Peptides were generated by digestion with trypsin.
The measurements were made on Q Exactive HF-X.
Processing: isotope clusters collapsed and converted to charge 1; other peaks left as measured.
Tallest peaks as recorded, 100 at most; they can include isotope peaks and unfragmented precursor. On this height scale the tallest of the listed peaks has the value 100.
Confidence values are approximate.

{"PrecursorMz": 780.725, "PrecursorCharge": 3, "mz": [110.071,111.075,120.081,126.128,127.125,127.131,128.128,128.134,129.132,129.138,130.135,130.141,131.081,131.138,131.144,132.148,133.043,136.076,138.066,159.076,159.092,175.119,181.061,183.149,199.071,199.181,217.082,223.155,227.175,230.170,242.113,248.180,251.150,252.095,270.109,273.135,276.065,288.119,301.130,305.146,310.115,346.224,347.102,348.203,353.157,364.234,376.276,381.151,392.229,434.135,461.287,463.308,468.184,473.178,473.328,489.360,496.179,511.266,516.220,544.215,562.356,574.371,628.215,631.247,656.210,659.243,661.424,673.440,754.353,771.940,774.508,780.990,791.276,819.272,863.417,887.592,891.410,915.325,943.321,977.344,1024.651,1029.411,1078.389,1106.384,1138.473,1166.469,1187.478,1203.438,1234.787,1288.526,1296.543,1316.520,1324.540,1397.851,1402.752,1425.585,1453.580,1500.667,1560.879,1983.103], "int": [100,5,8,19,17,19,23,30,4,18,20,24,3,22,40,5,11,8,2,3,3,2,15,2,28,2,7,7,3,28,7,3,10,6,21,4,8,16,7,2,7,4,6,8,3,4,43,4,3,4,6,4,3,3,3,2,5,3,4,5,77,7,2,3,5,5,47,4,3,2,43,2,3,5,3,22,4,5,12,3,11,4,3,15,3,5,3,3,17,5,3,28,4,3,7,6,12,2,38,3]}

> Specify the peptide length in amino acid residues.
It has 18 residues.

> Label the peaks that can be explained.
[(376.276, "y1"), (562.356, "y2"), (661.424, "y3"), (774.508, "y4"), (887.592, "y5"), (1024.651, "y6"), (1234.787, "y8"), (1397.851, "y9"), (217.082, "b2"), (288.119, "b3"), (943.321, "b9"), (1106.384, "b10"), (1203.438, "b11"), (1316.520, "b12"), (1453.580, "b13"), (199.071, "b2-18"), (270.109, "b3-18"), (915.325, "a9"), (1078.389, "a10"), (1288.526, "a12"), (1425.585, "a13"), (131.081, "internal-SA-28"), (159.076, "internal-SA"), (199.181, "internal-LL-28"), (223.155, "internal-LH-28"), (227.175, "internal-LL"), (251.150, "internal-LH"), (273.135, "internal-HY-28"), (276.065, "internal-C[+57.0215]D"), (301.130, "internal-HY"), (310.115, "internal-GDH"), (347.102, "internal-AC[+57.0215]D"), (348.203, "internal-PLH"), (364.234, "internal-LHL"), (381.151, "internal-AGDH"), (434.135, "internal-SAC[+57.0215]D"), (461.287, "internal-PLHL"), (473.178, "internal-GDHY"), (511.266, "internal-HYPL"), (574.371, "internal-PLHLL"), (673.440, "internal-PLHLLV"), (110.071, "H immonium"), (133.043, "C(cam) immonium"), (136.076, "Y immonium"), (159.092, "W immonium"), (230.170, "intact tag"), (126.128, "tag reporter"), (127.125, "tag reporter"), (127.131, "tag reporter"), (128.128, "tag reporter"), (128.134, "tag reporter"), (129.132, "tag reporter"), (129.138, "tag reporter"), (130.135, "tag reporter"), (130.141, "tag reporter"), (131.138, "tag reporter"), (131.144, "tag reporter"), (111.075, "H immonium isotope"), (132.148, "tag reporter isotope")]

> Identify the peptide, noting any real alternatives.
[+42.0106]-SSAC[+57.0215]DAGDHYPLHLLVWK[+229.1629] (high, 99%)

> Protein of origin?
Ankyrin repeat domain-containing protein 13A (ANKRD13A, Q8IZ07), residues 2 to 19.